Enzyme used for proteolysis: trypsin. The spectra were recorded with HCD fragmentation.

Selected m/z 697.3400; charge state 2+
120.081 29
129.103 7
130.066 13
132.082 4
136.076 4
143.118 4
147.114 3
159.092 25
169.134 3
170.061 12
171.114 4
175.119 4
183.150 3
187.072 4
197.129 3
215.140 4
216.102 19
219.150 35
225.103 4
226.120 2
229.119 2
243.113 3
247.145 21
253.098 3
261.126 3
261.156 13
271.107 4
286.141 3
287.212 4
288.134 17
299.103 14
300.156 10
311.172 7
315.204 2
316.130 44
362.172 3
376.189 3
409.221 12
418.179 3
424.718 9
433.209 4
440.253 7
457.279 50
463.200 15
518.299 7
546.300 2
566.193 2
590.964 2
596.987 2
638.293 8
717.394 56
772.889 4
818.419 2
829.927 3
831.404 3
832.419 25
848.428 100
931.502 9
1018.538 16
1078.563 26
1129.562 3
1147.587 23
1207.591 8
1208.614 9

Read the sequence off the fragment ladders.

The precursor at m/z 697.3400, charge 2+, has a neutral mass of 1392.665 Da.

The y series is read from the C-terminus and starts from water plus a proton (19.018):
y1 147.114: +128.096 = K
y2 261.156: +114.042 = N
y4 457.279: +196.123 = perhaps P + V (order unknown)
y6 717.394: +260.115 = perhaps L/I + M(+15.99), or P + Y (order unknown)
y7 832.419: +115.025 = D
y8 931.502: +99.083 = V
y9 1078.563: +147.061 = F
y10 1207.591: +129.028 = E
Remainder from the last y ion to MH+: 186.08 = W

b series | from N-terminus | start H+ (1.007):
b2 316.130: +315.123 = perhaps E + W (order unknown)
b3 463.200: +147.070 = F

These steps get as far as WEFVD[260.115][196.123]NK, leaving the gaps open.

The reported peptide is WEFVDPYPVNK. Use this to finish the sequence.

Gap 260.115 -> PY (260.116)
Gap 196.123 -> PV (196.121)
Its calculated mass is 1392.671 Da, and the precursor gives 1392.665.

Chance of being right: 99%
Peak identities: immonium F 120.081; y_1-H2O 129.103; immonium Y 136.076; y_1 147.114; immonium W 159.092; internal-PV-CO 169.134; internal-PV 197.129; internal-FV-CO 219.150; internal-FV 247.145; internal-PY 261.126; y_2 261.156; a_2 288.134; internal-PVN 311.172; b_2 316.130; internal-FVD 362.172; internal-EFV 376.189; y_4-NH3 440.253; y_4 457.279; b_3 463.200; y_6 717.394; y_7 832.419; y_8 931.502; y_9 1078.563; y_10 1207.591